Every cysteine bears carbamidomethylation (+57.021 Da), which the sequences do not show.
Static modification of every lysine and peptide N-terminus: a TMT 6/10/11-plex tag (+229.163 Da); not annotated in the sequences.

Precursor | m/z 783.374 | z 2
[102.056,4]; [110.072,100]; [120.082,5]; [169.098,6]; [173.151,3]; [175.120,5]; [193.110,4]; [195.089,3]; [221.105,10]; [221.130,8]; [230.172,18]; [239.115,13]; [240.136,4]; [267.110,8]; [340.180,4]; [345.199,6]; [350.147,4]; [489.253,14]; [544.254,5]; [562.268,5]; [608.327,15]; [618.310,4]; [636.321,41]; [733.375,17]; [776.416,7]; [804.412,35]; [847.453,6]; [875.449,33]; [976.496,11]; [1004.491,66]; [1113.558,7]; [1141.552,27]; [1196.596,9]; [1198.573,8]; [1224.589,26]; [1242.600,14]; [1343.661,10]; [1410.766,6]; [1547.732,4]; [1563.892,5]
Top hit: DGSFPAAEHTFSA
Chance of being right: 99%
Modified residues: only the fixed ones | Monoisotopic mass: 1564.7361 Da | Explained intensity: 87% | Cleavages seen: 9 of 12 | Taxon: Cupriavidus necator | Order not shown by the fragments: G2-S3, F11-A13
Fragment matches:
immonium E 102.056
immonium H 110.072
immonium F 120.082
internal PA 169.098
internal HT-H2O 221.105
cleaved tag 230.172
internal HT 239.115
internal PAA 240.136
internal EH 267.110
b1 345.199
b3 489.253
y5-H2O 544.254
y5 562.268
a4 608.327
b4-H2O 618.310
b4 636.321
b5 733.375
a6 776.416
b6 804.412
a7 847.453
b7 875.449
a8 976.496
b8 1004.491
a9 1113.558
b9 1141.552
b10-H2O 1224.589
b10 1242.600

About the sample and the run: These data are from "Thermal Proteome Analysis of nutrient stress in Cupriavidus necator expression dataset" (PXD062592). The sample was sourced from Cupriavidus necator H16. Recorded for this sample: strain: H16; material: cells. The digestion used trypsin. The instrument in this experiment was Q Exactive. Fragment m/z values are singly charged equivalents where a charge could be assigned, and as recorded otherwise.